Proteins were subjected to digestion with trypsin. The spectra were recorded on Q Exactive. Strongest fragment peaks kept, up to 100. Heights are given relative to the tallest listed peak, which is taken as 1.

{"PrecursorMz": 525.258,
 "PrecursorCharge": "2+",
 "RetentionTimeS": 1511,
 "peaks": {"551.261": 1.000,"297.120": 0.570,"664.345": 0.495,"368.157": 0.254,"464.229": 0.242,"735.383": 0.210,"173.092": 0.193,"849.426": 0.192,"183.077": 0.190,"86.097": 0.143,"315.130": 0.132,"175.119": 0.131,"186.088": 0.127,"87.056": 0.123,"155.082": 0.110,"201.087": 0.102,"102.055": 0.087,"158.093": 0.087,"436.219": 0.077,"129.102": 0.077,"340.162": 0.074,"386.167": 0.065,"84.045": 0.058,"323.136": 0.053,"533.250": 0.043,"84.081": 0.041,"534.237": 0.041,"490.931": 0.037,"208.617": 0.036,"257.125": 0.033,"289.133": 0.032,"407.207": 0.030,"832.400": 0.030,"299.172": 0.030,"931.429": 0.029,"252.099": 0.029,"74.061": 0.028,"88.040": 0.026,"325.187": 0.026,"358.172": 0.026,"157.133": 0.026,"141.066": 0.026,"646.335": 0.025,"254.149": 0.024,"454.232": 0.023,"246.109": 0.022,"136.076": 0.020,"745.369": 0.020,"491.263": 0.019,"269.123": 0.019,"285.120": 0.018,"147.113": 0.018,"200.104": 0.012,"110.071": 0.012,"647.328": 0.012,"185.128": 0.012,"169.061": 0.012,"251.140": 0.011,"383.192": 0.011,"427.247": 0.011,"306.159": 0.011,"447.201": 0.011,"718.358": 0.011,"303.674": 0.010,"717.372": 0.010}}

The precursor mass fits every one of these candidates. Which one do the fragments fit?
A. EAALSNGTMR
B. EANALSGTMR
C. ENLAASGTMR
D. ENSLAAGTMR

B, i.e. EANALSGTMR.

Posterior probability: 99%
Identified fragments: 175.119 y1 | 306.159 y2 | 407.207 y3 | 464.229 y4 | 551.261 y5 | 664.345 y6 | 735.383 y7 | 849.426 y8 | 201.087 b2 | 315.130 b3 | 386.167 b4 | 158.093 y1-17 | 289.133 y2-17 | 447.201 y4-17 | 533.250 y5-18 | 534.237 y5-17 | 646.335 y6-18 | 717.372 y7-18 | 718.358 y7-17 | 832.400 y8-17 | 183.077 b2-18 | 297.120 b3-18 | 368.157 b4-18 | 102.055 a1 | 173.092 a2 | 358.172 a4 | 157.133 int. AL-28 | 185.128 int. AL | 186.088 int. AN | 246.109 int. SGT | 257.125 int. ANA | 299.172 int. NAL | 74.061 immonium T | 84.045 immonium E-18 | 86.097 immonium L/I | 87.056 immonium N